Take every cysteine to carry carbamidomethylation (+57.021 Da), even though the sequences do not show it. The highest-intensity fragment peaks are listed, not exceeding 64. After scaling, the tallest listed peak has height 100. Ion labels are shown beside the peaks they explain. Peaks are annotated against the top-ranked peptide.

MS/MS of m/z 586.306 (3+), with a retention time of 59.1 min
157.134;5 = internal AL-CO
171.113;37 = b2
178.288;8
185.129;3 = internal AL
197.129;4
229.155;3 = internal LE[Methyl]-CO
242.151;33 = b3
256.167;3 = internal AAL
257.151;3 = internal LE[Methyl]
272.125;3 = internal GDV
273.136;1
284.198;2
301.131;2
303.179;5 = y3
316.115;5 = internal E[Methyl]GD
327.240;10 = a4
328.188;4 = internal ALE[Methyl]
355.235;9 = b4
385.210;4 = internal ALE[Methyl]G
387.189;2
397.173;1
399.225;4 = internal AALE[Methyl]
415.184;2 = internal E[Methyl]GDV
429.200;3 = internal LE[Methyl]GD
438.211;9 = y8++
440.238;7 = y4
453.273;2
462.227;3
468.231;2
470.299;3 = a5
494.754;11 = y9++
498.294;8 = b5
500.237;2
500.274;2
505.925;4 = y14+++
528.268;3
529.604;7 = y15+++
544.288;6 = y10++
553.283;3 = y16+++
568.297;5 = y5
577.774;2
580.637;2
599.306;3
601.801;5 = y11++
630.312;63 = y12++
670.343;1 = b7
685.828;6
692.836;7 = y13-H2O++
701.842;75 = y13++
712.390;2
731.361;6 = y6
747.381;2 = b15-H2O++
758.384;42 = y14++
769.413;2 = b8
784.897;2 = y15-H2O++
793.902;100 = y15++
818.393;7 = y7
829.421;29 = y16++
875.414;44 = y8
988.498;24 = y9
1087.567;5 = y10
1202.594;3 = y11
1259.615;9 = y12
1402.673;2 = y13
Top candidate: VAALE[Methyl]GDVLGSYQHGAR
Est. probability: 0.90
Other candidates: nothing close
Chemical formula: C76H121N23O25
Monoisotopic mass: 1755.8904 Da
Backbone bonds with an ion: 14 of 16
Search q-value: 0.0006
Source protein: Elongation factor Ts (tsf, P0A6P3)
Location: 135-151
Order taken from the database: G15-R17

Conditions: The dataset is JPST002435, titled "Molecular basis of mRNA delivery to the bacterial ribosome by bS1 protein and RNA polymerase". The sample under study is from Escherichia coli. Sample conditions: fraction: peptide SEC fraction 10. Peptides were generated by digestion with trypsin. Acquisition: HCD on Orbitrap Fusion Lumos.